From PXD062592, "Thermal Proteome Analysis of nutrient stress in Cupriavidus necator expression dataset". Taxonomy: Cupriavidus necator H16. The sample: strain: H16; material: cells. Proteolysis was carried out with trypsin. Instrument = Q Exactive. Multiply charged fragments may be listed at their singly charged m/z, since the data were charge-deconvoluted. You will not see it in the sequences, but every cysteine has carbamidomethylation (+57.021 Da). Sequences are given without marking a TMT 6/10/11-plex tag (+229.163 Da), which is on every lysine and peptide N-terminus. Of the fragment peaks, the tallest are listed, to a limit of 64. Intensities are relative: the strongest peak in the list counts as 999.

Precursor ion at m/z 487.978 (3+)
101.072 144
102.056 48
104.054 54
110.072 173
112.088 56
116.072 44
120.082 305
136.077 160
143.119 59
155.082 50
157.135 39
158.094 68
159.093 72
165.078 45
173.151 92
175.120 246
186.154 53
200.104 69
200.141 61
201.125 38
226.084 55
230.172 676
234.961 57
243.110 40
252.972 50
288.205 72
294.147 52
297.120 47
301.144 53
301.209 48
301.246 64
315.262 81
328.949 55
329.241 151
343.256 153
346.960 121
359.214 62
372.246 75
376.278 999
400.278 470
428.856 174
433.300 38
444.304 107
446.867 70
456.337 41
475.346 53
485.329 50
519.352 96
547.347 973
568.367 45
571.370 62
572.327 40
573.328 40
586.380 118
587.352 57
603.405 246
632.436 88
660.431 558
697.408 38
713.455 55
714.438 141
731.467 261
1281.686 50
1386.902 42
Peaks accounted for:
y1: 376.278
y3: 603.405
b1: 329.241
b2: 400.278
b3: 547.347
b4: 660.431
b5: 731.467
y3-NH3: 586.380
y4-NH3: 714.438
b5-H2O: 713.455
a1: 301.246
a3: 519.352
a4: 632.436
int. AQ: 200.104
int. QN: 243.110
Q immonium: 101.072
F immonium: 120.082
tag ion: 230.172
Proposed sequence: VAFLAQNIK
Est. probability: 0.99
Close rivals: nothing close
Modifications: only the fixed ones; Formula: C63[13C]8H118N14[15N]2O16; Monoisotopic mass: 1460.9121 Da; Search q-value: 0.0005